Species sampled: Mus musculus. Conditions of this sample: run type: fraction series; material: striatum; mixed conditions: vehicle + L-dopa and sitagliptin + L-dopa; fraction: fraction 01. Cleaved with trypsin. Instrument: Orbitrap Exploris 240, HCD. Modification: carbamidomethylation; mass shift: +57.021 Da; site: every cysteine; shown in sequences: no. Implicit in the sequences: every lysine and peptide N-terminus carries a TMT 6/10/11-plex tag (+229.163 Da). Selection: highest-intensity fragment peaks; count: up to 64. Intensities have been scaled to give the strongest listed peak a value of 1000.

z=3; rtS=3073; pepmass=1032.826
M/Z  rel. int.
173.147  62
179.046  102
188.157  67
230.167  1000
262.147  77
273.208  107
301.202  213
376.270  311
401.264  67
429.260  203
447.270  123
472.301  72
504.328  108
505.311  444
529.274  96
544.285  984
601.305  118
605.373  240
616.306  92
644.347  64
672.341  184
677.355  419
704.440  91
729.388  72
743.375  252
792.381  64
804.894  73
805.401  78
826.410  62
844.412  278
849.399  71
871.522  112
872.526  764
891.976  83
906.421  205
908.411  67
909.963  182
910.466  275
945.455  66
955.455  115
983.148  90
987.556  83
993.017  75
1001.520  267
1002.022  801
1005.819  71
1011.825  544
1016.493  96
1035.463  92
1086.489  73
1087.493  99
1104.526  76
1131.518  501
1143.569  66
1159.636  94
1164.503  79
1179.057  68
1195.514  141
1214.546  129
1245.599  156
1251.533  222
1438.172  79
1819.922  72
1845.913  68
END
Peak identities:
230.167,whole tag
273.208,a1
301.202,b1
376.270,y1
401.264,a2
429.260,b2
505.311,y2
544.285,b3
601.305,b4
644.347,a5
672.341,b5
677.355,y4
743.375,b6
792.381,y5
804.894,y11^2
805.401,y11^2 13C
826.410,b7-64
849.399,y6
906.421,y7
909.963,y13^2
910.466,y13^2 13C
955.455,b8-64
1035.463,y8
1086.489,b9-64
1164.503,y9
1214.546,b10-64
1251.533,y10
Putative peptide: AQDGAAM(ox)EMQPLKSEEGGDGDEK
ID confidence: 65%
Not ruled out: AQDGAAMEM(ox)QPLKSEEGGDGDEK (confidence 35%)
Same sequence; the site is what is uncertain.
Organism: Mus musculus